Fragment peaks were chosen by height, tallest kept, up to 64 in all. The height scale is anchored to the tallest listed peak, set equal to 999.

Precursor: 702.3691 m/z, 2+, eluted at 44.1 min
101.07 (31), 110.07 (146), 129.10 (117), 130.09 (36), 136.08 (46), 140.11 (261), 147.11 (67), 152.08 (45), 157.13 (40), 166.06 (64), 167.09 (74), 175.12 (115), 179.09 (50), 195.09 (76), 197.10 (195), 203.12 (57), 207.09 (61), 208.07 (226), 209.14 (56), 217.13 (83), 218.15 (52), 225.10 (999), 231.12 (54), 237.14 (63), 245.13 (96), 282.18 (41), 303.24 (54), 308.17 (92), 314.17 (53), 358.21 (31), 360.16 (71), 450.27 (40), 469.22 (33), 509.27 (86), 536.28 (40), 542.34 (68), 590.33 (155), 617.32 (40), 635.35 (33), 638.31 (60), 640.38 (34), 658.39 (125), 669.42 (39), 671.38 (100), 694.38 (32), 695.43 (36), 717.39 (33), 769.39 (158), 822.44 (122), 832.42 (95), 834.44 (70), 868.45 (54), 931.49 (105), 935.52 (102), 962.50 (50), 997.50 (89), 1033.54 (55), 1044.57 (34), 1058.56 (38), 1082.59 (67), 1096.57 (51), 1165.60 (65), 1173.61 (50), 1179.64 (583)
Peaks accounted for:
101.07  imm Q
110.07  imm H
129.10  y1-H2O
130.09  y1-NH3
136.08  imm Y
147.11  y1
197.10  a2
207.09  b2-H2O
217.13  internal PF-CO
218.15  y2
225.10  b2
245.13  internal PF
314.17  internal K[Propionyl]E
358.21  internal PFI
469.22  b4
509.27  y4
542.34  internal PFIK[Propionyl]
590.33  y9++
638.31  y5
671.38  internal PFIK[Propionyl]E
822.44  y6
834.44  internal PFIK[Propionyl]EY
935.52  y7
1082.59  y8
1179.64  y9
Proposed peptide: SHPFIK[Propionyl]EYQAK (probable, 90%)
Modifications: propionylation on K6; Calculated monoisotopic mass: 1402.7245 Da; Precursor error: -0.6 ppm; Matched intensity: 56%; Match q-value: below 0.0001; Species: Homo sapiens; Neutral mass: 1402.724 Da

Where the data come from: The sample derives from Homo sapiens. Proteolysis: trypsin. Acquisition details: instrument Q Exactive HF, fragmentation HCD.